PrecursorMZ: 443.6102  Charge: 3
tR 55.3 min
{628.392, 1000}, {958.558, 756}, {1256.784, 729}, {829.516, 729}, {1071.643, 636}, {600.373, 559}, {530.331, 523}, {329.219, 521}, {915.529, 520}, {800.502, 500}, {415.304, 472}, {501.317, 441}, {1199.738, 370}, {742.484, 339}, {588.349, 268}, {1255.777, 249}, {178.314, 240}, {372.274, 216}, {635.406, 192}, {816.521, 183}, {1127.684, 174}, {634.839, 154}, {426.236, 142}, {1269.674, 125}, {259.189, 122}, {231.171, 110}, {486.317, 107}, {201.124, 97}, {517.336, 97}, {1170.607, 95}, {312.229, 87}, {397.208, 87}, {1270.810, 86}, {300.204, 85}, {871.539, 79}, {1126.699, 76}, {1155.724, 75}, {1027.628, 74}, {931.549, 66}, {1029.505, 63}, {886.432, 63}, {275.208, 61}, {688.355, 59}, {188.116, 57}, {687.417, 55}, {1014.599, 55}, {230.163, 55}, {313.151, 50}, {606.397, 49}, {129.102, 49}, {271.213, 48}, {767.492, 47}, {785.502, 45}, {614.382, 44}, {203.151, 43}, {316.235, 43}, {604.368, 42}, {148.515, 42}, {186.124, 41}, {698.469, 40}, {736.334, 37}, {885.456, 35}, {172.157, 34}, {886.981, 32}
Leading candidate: GKIVDLVSELKK
Certainty: very strong, 99%
Modifications: none
Elemental formula: C60H109N15O18
Mass error: +1.0 ppm
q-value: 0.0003
Protein's organism: Homo sapiens
Neutral mass: 1327.809 Da
Ions assigned:
{628.392, 1000} <z11^2>, {958.558, 756} <c9>, {1256.784, 729} <z11+1>, {829.516, 729} <c8>, {1071.643, 636} <c10>, {600.373, 559} <c11^2>, {530.331, 523} <c5>, {329.219, 521} <?>, {915.529, 520} <z8>, {800.502, 500} <z7>, {415.304, 472} <c4>, {501.317, 441} <z4>, {1199.738, 370} <c11>, {742.484, 339} <c7>, {588.349, 268} <z5>, {1255.777, 249} <z11>, {178.314, 240} <?>, {372.274, 216} <z3>, {635.406, 192} <?>, {816.521, 183} <y7>, {1127.684, 174} <z10>, {634.839, 154} <?>, {426.236, 142} <?>, {1269.674, 125} <?>, {259.189, 122} <z2>, {231.171, 110} <?>, {486.317, 107} <?>, {201.124, 97} <?>, {517.336, 97} <y4>, {1170.607, 95} <?>, {312.229, 87} <?>, {397.208, 87} <?>, {1270.810, 86} <?>, {300.204, 85} <?>, {871.539, 79} <?>, {1126.699, 76} <?>, {1155.724, 75} <?>, {1027.628, 74} <?>, {931.549, 66} <y8>, {1029.505, 63} <?>, {886.432, 63} <?>, {275.208, 61} <y2>, {688.355, 59} <?>, {188.116, 57} <?>, {687.417, 55} <z6>, {1014.599, 55} <z9>, {230.163, 55} <?>, {313.151, 50} <?>, {606.397, 49} <?>, {129.102, 49} <y1-18>, {271.213, 48} <a3>, {767.492, 47} <?>, {785.502, 45} <?>, {614.382, 44} <?>, {203.151, 43} <c2>, {316.235, 43} <c3>, {604.368, 42} <y5>, {148.515, 42} <?>, {186.124, 41} <b2>, {698.469, 40} <?>, {736.334, 37} <?>, {885.456, 35} <?>, {172.157, 34} <?>, {886.981, 32} <?>

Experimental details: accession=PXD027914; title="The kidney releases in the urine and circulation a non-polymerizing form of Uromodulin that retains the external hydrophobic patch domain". The material is from Homo sapiens. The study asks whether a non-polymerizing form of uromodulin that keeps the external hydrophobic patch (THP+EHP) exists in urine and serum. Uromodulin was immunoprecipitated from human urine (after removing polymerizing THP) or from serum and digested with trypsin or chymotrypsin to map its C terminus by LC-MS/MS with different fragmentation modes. Recorded for this sample: method: Orbitrap Fusion Lumos, trypsin digest, EThcD. The peptides come from proteins digested with trypsin. Fragmentation: EThcD.